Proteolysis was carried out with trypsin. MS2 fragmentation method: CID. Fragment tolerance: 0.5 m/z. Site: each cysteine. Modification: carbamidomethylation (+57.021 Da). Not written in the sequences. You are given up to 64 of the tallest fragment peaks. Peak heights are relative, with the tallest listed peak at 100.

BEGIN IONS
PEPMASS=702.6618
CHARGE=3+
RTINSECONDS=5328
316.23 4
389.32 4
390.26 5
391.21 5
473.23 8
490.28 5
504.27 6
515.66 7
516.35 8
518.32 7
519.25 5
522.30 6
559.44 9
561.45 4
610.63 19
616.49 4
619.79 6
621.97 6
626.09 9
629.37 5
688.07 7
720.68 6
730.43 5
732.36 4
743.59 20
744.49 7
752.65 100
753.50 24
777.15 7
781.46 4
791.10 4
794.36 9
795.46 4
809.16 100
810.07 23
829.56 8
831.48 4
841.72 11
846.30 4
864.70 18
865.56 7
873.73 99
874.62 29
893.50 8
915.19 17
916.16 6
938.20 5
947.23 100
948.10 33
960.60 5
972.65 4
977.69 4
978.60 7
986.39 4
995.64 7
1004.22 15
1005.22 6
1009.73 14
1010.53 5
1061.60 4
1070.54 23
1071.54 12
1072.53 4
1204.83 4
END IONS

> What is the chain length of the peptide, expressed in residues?
Its length is 18 residues.

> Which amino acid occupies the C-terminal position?
K = lysine.

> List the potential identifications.
VNM(ox)ELEVTGSHVM(ox)EELEK (0.99)

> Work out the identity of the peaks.
y3 at 389.32, y4 at 518.32, y6 at 794.36, y7 at 893.50, y9(2+) at 559.44, y12(2+) at 688.07, y13(2+) at 752.65, y14(2+) at 809.16, y15(2+) at 873.73, y16(2+) at 947.23, y17(2+) at 1004.22, b4 at 490.28, b6 at 732.36, b7 at 831.48, b13(2+) at 730.43, y13-18(2+) at 743.59, y15-18(2+) at 864.70, b4-17 at 473.23, y6+i at 795.46